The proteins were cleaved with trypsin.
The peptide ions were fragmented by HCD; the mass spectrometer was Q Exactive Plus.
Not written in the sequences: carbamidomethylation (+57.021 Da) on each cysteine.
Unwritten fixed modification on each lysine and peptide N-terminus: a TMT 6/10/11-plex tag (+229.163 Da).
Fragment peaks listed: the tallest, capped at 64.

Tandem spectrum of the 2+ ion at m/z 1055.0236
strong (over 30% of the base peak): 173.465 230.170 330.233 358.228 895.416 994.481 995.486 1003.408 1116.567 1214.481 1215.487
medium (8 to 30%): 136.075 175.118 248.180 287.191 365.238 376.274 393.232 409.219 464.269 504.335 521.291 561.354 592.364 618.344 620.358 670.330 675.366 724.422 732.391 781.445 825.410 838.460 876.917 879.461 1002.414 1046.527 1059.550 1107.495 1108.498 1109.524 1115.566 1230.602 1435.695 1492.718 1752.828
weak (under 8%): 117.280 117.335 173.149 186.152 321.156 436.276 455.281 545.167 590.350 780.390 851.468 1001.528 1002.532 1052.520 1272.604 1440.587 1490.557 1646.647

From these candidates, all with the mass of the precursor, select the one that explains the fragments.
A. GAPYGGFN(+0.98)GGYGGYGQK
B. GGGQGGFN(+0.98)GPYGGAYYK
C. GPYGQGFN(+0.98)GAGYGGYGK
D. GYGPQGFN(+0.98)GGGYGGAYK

Choice A, GAPYGGFN(+0.98)GGYGGYGQK.

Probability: 0.99
Labelled peaks:
136.08,imm. Y
230.17,intact tag
287.19,b1
330.23,a2
358.23,b2
376.27,y1
455.28,b3
504.34,y2
561.35,y3
590.35,a4
618.34,b4
675.37,b5
724.42,y4
732.39,b6
781.45,y5
838.46,y6
879.46,b7
994.48,b8
995.49,b8 iso1
1001.53,y7
1002.53,y7 iso1
1115.57,y9
1230.60,y10